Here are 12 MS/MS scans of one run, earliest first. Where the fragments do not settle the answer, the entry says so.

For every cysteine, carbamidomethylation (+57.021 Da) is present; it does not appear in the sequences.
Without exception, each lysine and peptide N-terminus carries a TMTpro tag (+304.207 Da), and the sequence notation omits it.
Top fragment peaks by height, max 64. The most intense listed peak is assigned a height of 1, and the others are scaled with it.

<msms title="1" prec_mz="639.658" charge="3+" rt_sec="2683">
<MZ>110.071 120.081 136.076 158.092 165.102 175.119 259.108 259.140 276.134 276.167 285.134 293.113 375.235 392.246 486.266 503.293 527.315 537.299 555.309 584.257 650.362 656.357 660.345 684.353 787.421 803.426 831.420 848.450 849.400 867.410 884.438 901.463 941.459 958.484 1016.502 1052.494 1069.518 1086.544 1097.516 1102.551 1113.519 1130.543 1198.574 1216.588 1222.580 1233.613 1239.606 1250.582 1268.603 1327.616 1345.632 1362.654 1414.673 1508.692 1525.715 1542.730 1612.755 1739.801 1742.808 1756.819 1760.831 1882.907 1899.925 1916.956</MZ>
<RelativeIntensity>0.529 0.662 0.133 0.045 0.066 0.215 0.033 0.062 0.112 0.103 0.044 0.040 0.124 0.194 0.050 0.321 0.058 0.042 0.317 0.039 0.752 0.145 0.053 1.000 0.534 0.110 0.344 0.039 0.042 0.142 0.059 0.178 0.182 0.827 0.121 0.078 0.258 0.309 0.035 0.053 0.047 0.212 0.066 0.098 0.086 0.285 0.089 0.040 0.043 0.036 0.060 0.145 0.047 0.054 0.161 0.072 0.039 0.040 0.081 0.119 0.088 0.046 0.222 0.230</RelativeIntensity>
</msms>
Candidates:
- SYEFQGNHFQVTR (99%)
Modifications: only the fixed ones
Share of listed intensity explained: 85%
Peaks accounted for: 684.353 [b3], 958.484 [y8], 650.362 [y5], 120.081 [imm(F)], 787.421 [y6], 110.071 [imm(H)], 831.420 [b4], 503.293 [y4], 555.309 [b2], 1086.544 [y9], 1233.613 [y10], 1069.518 [y9-NH3], 1916.956 [parent], 175.119 [y1], 1130.543 [b7], 392.246 [b1], 901.463 [y7], 1525.715 [y12], 1362.654 [y11], 656.357 [a3], 136.076 [imm(Y)], 375.235 [y3], 1016.502 [b6], 276.134 [internal FQ], 803.426 [a4], 276.167 [y2], 1216.588 [y10-NH3], 1542.730 [b10], 259.140 [y2-NH3], 1345.632 [y11-NH3], 884.438 [y7-NH3], 527.315 [a2], 1508.692 [y12-NH3], 1102.551 [a7], 486.266 [y4-NH3], 1113.519 [b7-NH3], 1414.673 [b9], 158.092 [y1-NH3], 285.134 [internal HF], 537.299 [b2-H2O], 1250.582 [b8-NH3], 293.113 [internal YE]

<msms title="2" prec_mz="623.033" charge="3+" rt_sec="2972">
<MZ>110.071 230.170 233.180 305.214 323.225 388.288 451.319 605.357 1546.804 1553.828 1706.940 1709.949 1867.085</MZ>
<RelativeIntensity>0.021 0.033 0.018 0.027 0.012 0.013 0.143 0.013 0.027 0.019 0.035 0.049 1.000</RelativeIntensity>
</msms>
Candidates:
- IKVEELENER (60%)
- other (40%)
Peaks accounted for: 1867.085 [parent], 305.214 [tag ion]

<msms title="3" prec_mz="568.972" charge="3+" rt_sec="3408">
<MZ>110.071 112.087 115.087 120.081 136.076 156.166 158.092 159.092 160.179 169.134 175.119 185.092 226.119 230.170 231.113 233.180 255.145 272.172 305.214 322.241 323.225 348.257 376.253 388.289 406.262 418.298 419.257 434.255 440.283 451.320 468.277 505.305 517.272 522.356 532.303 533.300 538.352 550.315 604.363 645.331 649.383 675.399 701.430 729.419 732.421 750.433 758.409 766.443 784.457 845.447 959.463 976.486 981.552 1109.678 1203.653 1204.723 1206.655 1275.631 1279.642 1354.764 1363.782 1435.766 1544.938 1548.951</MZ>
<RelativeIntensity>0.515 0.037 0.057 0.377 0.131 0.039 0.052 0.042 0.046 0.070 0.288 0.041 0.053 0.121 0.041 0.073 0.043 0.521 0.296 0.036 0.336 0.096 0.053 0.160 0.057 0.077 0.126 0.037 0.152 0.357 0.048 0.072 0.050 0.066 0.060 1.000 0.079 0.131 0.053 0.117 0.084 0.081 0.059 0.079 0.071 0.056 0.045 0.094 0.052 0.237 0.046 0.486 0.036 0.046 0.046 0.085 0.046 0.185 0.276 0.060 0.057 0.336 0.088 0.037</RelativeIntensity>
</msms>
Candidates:
- NNPVMSLQDQVR (99%)
Modifications: only the fixed ones
Share of listed intensity explained: 34%
Peaks accounted for: 533.300 [b2], 976.486 [y8], 305.214 [tag ion], 175.119 [y1], 845.447 [y7], 419.257 [b1], 645.331 [y5], 729.419 [b4], 505.305 [a2], 701.430 [a4], 158.092 [y1-NH3], 517.272 [y4], 959.463 [y8-NH3], 758.409 [y6], 112.087 [imm(R-NH3)]

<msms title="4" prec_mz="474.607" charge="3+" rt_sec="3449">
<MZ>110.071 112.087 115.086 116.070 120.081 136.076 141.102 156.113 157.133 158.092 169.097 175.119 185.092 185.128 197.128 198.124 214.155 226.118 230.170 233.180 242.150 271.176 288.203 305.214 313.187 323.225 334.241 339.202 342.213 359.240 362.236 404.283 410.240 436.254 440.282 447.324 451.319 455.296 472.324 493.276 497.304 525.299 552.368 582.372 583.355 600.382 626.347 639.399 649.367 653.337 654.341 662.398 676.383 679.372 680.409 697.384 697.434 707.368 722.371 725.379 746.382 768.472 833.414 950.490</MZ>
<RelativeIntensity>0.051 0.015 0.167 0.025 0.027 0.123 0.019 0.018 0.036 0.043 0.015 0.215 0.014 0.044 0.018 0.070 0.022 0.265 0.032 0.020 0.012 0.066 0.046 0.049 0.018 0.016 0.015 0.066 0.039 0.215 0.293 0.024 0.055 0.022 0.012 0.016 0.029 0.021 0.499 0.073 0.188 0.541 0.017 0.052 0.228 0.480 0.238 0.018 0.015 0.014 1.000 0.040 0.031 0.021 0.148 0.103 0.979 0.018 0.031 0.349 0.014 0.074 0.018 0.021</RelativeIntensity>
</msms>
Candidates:
- GYEAPQIALR (99%)
Modifications: only the fixed ones
Share of listed intensity explained: 89%
Peaks accounted for: 654.341 [b3], 697.434 [y6], 525.299 [b2], 472.324 [y4], 600.382 [y5], 725.379 [b4], 362.236 [b1], 226.118 [internal PQ], 626.347 [a3], 583.355 [y5-NH3], 175.119 [y1], 359.240 [y3], 497.304 [a2], 680.409 [y6-NH3], 136.076 [imm(Y)], 697.384 [a4], 768.472 [y7], 198.124 [internal PQ-CO], 271.176 [y2-NH3], 339.202 [internal PQI], 410.240 [internal APQI], 305.214 [tag ion], 288.203 [y2], 185.128 [internal IA], 158.092 [y1-NH3], 342.213 [y3-NH3], 157.133 [internal IA-CO], 214.155 [internal QI-CO], 455.296 [y4-NH3], 950.490 [b6], 141.102 [internal AP-CO], 707.368 [b4-H2O], 313.187 [internal QIA], 112.087 [imm(R-NH3)], 169.097 [internal AP], 334.241 [a1], 242.150 [internal QI]

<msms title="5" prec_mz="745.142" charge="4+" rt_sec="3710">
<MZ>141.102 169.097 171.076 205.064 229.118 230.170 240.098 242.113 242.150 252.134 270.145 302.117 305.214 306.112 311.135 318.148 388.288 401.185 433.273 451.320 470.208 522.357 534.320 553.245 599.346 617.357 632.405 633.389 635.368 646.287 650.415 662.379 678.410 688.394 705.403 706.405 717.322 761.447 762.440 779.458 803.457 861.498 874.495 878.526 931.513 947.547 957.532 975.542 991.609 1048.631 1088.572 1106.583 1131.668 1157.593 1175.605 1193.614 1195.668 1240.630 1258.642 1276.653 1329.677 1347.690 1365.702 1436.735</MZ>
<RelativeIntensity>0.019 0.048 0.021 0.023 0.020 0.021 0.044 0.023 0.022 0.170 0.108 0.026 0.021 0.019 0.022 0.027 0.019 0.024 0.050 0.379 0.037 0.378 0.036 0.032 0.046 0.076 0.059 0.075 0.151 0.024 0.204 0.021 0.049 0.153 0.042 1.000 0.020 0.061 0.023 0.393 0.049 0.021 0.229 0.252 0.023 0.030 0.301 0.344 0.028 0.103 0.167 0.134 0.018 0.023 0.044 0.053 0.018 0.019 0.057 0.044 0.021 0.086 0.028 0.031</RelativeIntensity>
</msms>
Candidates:
- QTTAPATMSTAASGTTM[Oxidation]GLVEQAK (99%)
Modifications: oxidation on M17
Share of listed intensity explained: 90%
Peaks accounted for: 706.405 [b4], 779.458 [y4], 451.320 [y1], 522.357 [y2], 975.542 [b7], 957.532 [b7-H2O], 878.526 [y5], 874.495 [b6], 650.415 [y3], 252.134 [internal TAP-H2O], 1088.572 [b8-H2O], 688.394 [b4-H2O], 635.368 [b3], 1106.583 [b8], 270.145 [internal TAP], 1048.631 [y7], 1347.690 [b11-H2O], 617.357 [b3-H2O], 633.389 [y3-NH3], 761.447 [y4-H2O], 632.405 [y3-H2O], 1193.614 [b9], 433.273 [b1], 678.410 [a4], 803.457 [b5], 169.097 [internal AP], 1175.605 [b9-H2O], 1276.653 [b10-H2O], 534.320 [b2], 1436.735 [b12], 947.547 [a7], 991.609 [y6], 1365.702 [b11], 318.148 [internal M[Oxidation]GL], 401.185 [internal PATM], 205.064 [internal M[Oxidation]G], 305.214 [tag ion], 861.498 [y5-NH3], 229.118 [internal VE], 141.102 [internal AP-CO], 306.112 [internal TM[Oxidation]G], 1195.668 [y8], 1131.668 [y8-CH4SO]

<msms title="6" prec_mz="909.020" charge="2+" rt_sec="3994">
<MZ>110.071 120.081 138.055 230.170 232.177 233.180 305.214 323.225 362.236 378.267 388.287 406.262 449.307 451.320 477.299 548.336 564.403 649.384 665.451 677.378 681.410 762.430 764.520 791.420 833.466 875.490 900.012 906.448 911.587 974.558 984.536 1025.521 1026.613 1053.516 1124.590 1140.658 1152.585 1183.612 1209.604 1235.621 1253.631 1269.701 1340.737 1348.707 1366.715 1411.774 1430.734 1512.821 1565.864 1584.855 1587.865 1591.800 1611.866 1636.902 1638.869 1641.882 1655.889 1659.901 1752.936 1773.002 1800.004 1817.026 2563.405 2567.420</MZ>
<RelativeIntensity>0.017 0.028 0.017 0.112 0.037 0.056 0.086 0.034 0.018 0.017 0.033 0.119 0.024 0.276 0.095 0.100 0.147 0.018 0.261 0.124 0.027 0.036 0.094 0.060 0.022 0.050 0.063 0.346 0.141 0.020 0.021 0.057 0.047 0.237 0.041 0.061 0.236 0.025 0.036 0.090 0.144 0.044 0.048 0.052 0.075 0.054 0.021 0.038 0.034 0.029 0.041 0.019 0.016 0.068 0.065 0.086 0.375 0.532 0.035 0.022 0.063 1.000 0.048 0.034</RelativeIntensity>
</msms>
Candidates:
- TAAENDFVTLK (99%)
Modifications: only the fixed ones
Share of listed intensity explained: 67%
Peaks accounted for: 1817.026 [parent], 906.448 [b6], 451.320 [y1], 665.451 [y3], 1053.516 [b7], 1152.585 [b8], 564.403 [y2], 1253.631 [b9], 911.587 [y5], 677.378 [b4], 406.262 [b1], 548.336 [b3], 477.299 [b2], 764.520 [y4], 1235.621 [b9-H2O], 305.214 [tag ion], 1366.715 [b10], 900.012 [parent-H2O++], 1140.658 [y7], 791.420 [b5], 1025.521 [a7], 1411.774 [y10], 1348.707 [b10-H2O], 1340.737 [y9], 1026.613 [y6], 1269.701 [y8], 1124.590 [a8], 120.081 [imm(F)], 449.307 [a2], 649.384 [a4], 378.267 [a1]

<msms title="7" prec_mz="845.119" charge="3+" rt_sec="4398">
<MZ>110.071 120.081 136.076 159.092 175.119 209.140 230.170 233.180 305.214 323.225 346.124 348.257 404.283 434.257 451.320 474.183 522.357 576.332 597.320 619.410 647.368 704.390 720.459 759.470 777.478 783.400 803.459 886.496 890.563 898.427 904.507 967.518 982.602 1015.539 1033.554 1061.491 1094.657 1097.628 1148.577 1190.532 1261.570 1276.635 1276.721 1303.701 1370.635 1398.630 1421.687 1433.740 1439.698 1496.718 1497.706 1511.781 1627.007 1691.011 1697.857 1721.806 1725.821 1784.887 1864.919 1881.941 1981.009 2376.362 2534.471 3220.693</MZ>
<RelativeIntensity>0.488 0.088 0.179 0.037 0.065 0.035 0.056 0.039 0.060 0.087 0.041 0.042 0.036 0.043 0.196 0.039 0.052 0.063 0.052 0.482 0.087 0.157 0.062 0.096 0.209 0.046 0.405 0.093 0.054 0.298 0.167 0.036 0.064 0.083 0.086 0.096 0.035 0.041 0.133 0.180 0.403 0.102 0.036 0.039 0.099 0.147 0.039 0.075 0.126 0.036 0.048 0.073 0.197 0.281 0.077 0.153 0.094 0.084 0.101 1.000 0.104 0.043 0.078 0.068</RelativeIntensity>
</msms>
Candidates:
- AAEAGVTEDQYGFLGTPAK (99%)
Modifications: only the fixed ones
Share of listed intensity explained: 40%
Peaks accounted for: 619.410 [y3], 803.459 [b6], 777.478 [y5], 451.320 [y1], 136.076 [imm(Y)], 904.507 [b7], 704.390 [b5], 1148.577 [b9], 1439.698 [b11], 1276.635 [b10], 759.470 [y5-H2O], 886.496 [b7-H2O], 120.081 [imm(F)], 647.368 [b4], 1033.554 [b8], 1015.539 [b8-H2O], 576.332 [b3], 720.459 [y4], 305.214 [tag ion], 890.563 [y6], 522.357 [y2], 348.257 [a1], 346.124 [internal TED], 1421.687 [b11-H2O], 474.183 [internal TEDQ], 1496.718 [b12], 1094.657 [y8]

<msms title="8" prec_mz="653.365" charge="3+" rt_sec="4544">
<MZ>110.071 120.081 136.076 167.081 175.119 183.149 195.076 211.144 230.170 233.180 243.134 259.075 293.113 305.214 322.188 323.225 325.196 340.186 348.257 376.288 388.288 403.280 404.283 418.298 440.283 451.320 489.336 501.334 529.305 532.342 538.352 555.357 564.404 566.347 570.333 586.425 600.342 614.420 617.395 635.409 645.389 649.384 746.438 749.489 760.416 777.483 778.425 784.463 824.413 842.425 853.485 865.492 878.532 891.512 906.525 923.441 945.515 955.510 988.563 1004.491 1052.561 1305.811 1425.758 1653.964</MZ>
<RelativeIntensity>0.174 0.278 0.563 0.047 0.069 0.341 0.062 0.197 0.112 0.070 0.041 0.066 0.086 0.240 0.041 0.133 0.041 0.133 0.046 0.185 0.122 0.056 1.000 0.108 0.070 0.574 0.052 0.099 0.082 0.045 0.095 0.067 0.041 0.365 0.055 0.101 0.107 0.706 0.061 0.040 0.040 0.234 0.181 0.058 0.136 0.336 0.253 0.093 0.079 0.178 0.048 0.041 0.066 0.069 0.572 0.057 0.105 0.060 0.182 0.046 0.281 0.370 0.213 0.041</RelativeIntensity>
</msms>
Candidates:
- VPIYEPLEM[Oxidation]DK (99%)
Modifications: oxidation on M9
Share of listed intensity explained: 67%
Peaks accounted for: 404.283 [b1], 614.420 [b3], 451.320 [y1], 906.525 [b5], 136.076 [imm(Y)], 566.347 [y2], 183.149 [internal PI-CO], 777.483 [b4], 1052.561 [y6], 778.425 [y4-CH4SO], 305.214 [tag ion], 649.384 [y3-CH4SO], 211.144 [internal PI], 376.288 [a1], 988.563 [y6-CH4SO], 842.425 [y4], 340.186 [internal EPL], 586.425 [a3], 501.334 [b2], 293.113 [internal YE], 824.413 [y4-H2O], 891.512 [y5-CH4SO], 878.532 [a5], 955.510 [y5], 749.489 [a4], 243.134 [internal LE]

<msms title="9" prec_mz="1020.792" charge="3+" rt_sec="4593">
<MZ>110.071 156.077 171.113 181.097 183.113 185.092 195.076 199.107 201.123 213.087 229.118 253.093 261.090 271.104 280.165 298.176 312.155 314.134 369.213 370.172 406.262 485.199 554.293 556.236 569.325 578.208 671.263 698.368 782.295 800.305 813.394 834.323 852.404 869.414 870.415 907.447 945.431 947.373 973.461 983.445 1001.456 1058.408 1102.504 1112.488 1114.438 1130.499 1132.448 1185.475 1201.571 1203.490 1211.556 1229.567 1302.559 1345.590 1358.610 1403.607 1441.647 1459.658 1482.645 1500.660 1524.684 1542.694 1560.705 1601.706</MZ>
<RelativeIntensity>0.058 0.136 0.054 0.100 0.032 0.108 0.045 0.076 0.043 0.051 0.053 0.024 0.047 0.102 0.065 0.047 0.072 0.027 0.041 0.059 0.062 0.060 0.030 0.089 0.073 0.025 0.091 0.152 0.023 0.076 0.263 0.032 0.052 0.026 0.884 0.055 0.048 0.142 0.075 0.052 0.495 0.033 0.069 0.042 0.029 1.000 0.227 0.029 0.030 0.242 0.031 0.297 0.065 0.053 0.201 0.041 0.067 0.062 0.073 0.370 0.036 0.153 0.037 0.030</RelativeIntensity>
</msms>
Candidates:
- TYEDGMEVETTPTVAGQFEDADVDH (99%)
Modifications: only the fixed ones
Share of listed intensity explained: 92%
Peaks accounted for: 1130.499 [b7], 870.415 [b5], 1001.456 [b6], 1500.660 [y14], 1229.567 [b8], 813.394 [b4], 1203.490 [y11], 1132.448 [y10], 1358.610 [b9], 1542.694 [b11-H2O], 698.368 [b3], 947.373 [y8], 156.077 [y1], 271.104 [y2], 181.097 [internal TP-H2O], 671.263 [y6], 556.236 [y5], 800.305 [y7], 199.107 [internal TP], 973.461 [a6], 569.325 [b2], 1482.645 [y14-H2O], 1102.504 [a7], 1441.647 [b10-H2O], 280.165 [internal PTV-H2O], 1302.559 [y12], 1459.658 [b10], 406.262 [b1], 485.199 [y4], 370.172 [y3], 110.071 [imm(H)], 171.113 [internal VA], 229.118 [internal EV], 983.445 [b6-H2O], 852.404 [b5-H2O], 298.176 [internal PTV], 261.090 [internal ME], 201.123 [internal TV], 1112.488 [b7-H2O], 369.213 [internal PTVA], 1403.607 [y13], 1560.705 [b11], 1058.408 [y9-NH3], 183.113 [internal TV-H2O], 1211.556 [b8-H2O], 1601.706 [y15], 1201.571 [a8], 554.293 [internal PTVAGQ], 1114.438 [y10-H2O], 1185.475 [y11-H2O], 253.093 [y2-H2O], 782.295 [y7-H2O]

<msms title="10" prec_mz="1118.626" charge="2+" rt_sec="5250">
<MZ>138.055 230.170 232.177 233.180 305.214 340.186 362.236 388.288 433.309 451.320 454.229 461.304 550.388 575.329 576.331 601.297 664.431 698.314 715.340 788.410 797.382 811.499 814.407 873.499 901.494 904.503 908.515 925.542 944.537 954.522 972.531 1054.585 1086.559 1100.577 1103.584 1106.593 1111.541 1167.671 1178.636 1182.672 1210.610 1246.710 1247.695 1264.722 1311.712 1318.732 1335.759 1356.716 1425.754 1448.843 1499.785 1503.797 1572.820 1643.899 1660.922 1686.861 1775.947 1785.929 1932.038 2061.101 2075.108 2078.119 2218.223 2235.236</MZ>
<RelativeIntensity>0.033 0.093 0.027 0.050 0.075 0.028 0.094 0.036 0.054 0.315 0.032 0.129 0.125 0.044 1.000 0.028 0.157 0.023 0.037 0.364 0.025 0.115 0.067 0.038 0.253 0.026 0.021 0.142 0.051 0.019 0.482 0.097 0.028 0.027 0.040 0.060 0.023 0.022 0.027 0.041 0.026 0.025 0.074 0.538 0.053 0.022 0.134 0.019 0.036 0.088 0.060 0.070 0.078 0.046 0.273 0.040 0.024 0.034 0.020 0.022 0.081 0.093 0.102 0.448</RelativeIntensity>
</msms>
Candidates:
- GVDPDLAPLENFNVK (99%)
Modifications: only the fixed ones
Share of listed intensity explained: 77%
Peaks accounted for: 576.331 [b3], 1264.722 [y8], 972.531 [b7], 788.410 [b5], 451.320 [y1], 1660.922 [y12], 901.494 [b6], 664.431 [y3], 925.542 [y5], 1335.759 [y9], 461.304 [b2], 550.388 [y2], 811.499 [y4], 1054.585 [y6], 362.236 [b1], 1448.843 [y10], 1572.820 [b12], 305.214 [tag ion], 1247.695 [y8-NH3], 433.309 [a2], 1311.712 [b10], 944.537 [a7], 1643.899 [y12-NH3], 575.329 [y7-H2O++], 1182.672 [b9], 1686.861 [b13], 873.499 [a6], 715.340 [internal PLENFN], 1425.754 [b11], 1785.929 [b14], 454.229 [internal PLEN], 601.297 [internal PLENF], 340.186 [internal PLE], 1246.710 [y8-H2O], 1775.947 [y13], 1167.671 [y7], 1318.732 [y9-NH3], 908.515 [y5-NH3], 954.522 [b7-H2O]

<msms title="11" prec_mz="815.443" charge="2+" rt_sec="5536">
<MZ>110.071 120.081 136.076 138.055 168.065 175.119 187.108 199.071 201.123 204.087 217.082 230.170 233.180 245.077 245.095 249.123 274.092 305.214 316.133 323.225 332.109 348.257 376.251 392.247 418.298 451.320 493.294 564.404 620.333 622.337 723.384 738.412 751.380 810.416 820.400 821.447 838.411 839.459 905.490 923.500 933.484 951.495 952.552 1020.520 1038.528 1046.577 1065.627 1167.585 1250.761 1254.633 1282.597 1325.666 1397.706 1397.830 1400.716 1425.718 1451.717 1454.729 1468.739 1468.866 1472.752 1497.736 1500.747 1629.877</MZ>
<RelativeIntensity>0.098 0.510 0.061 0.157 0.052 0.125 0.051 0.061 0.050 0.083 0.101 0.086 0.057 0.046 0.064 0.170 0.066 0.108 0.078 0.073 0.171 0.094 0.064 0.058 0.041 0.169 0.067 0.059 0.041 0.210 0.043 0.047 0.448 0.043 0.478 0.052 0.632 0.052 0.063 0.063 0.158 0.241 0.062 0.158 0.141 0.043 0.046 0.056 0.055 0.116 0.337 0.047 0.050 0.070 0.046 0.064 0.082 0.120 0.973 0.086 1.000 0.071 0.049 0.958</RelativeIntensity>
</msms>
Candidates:
- ASFQTLIQMMR (90%)
Modifications: only the fixed ones
Share of listed intensity explained: 22%
Peaks accounted for: 1629.877 [parent], 120.081 [imm(F)], 175.119 [y1], 1254.633 [y10], 305.214 [tag ion], 348.257 [a1], 376.251 [b1], 952.552 [b6], 839.459 [b5], 821.447 [b5-H2O], 738.412 [b4], 1065.627 [b7]

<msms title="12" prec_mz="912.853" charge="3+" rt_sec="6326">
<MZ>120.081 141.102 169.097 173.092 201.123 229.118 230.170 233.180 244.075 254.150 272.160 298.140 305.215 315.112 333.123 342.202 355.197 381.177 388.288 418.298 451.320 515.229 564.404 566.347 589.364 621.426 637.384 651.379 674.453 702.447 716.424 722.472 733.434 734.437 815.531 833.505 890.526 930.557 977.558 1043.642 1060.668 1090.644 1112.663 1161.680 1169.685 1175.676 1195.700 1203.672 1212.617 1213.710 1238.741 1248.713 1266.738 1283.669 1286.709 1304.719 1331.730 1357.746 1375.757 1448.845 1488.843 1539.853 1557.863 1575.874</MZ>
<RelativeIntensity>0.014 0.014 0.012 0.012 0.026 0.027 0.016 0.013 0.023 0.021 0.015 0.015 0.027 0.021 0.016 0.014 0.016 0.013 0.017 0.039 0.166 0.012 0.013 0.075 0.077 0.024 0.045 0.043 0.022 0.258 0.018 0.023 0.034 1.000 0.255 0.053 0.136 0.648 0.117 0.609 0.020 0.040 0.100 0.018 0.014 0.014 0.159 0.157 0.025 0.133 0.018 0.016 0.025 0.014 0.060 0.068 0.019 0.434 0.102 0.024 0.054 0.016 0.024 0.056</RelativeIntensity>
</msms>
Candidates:
- IGNILDLCTALSALSGVPADK (99%)
Modifications: only the fixed ones
Share of listed intensity explained: 85%
Peaks accounted for: 734.437 [y4], 930.557 [b6], 1043.642 [b7], 1357.746 [b10-H2O], 702.447 [b4], 815.531 [b5], 451.320 [y1], 1203.672 [b8], 890.526 [y6], 977.558 [y7], 1375.757 [b10], 589.364 [b3], 566.347 [y2], 1304.719 [b9], 1286.709 [b9-H2O], 1575.874 [b12], 1488.843 [b11], 833.505 [y5], 637.384 [y3], 1090.644 [y8], 418.298 [b1], 305.215 [tag ion], 229.118 [internal LD], 201.123 [internal LS], 1557.863 [b12-H2O], 674.453 [a4], 315.112 [internal CTA-H2O], 254.150 [internal GVP], 716.424 [y4-H2O], 1161.680 [y9], 333.123 [internal CTA], 1248.713 [y10], 272.160 [internal ALS], 141.102 [internal PA-CO], 342.202 [internal ILD], 1175.676 [a8], 173.092 [internal TA], 169.097 [internal PA]

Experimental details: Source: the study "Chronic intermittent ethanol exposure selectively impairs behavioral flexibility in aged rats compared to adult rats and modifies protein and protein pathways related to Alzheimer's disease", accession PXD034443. Sampled organism(s): Rattus norvegicus. Sample conditions: material: hippocampus; time: aged (70 weeks old at start); tmt mix: ethanol gavage and water gavage rats; fraction: 24. The digesting enzyme was trypsin. Data acquired on Q Exactive HF.